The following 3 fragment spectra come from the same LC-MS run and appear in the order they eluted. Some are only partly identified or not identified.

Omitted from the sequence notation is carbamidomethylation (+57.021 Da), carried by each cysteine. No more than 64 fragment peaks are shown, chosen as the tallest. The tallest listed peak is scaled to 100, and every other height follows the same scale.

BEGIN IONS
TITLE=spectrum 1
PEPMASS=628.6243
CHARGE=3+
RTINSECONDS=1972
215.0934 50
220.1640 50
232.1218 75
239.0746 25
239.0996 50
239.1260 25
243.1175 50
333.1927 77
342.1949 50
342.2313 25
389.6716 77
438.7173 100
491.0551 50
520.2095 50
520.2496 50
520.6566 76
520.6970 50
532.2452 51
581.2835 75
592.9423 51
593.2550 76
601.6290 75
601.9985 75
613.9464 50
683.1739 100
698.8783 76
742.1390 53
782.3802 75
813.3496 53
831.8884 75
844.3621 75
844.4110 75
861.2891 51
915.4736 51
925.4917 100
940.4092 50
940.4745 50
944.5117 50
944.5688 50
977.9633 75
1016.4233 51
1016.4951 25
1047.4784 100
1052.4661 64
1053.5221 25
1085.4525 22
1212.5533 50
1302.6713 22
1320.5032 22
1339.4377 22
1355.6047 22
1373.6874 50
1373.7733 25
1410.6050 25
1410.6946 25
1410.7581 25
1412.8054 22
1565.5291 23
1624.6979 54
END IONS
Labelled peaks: -
Likeliest peptide: no peptide assigned

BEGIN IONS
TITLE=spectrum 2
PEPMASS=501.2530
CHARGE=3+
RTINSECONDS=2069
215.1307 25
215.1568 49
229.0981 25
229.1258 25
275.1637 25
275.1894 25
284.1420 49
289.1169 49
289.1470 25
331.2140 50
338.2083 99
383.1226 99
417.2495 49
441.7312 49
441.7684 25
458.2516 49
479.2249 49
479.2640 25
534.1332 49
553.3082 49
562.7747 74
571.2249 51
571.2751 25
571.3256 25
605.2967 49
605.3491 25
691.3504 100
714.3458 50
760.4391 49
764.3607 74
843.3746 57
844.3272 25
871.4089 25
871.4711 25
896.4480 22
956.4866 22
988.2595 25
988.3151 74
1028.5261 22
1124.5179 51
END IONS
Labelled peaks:
714.3458,y5+
843.3746,y6+
956.4866,y7+
1124.5179,y9+
562.7747,y9++
215.1307,b2+
571.2751,b10++
Likeliest peptide: ITYPAIESHEWR
Conf.: 90%

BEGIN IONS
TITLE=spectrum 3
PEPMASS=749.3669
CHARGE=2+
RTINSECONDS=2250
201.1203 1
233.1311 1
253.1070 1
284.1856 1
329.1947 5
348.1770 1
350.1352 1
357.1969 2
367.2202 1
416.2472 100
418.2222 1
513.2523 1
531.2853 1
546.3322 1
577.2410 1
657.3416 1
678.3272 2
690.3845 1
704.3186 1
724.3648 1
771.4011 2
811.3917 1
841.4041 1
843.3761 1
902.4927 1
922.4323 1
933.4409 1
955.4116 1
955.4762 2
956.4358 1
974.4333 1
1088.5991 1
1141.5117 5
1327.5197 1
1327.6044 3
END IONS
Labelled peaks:
657.3416,y5+
841.4041,b8+
956.4358,b9+
Likeliest peptide: DGKDPSQLDFFTK
Conf.: 60%

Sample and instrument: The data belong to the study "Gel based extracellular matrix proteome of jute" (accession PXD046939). The sample comes from Corchorus olitorius. The study builds a reference extracellular matrix (cell wall) proteome of jute seedlings, the stem-rot-susceptible cultivar O-4. The ECM fraction was purified by mechanical disruption and CaCl2 extraction, checked for purity against crude extract and supernatants on 1-D gels, and gel bands of the enriched fraction were identified by LC-MS/MS in three biological replicates. Experimental condition: strain: O-4; material: seedling. The digesting enzyme was trypsin. Instrument of acquisition: TripleTOF 6600.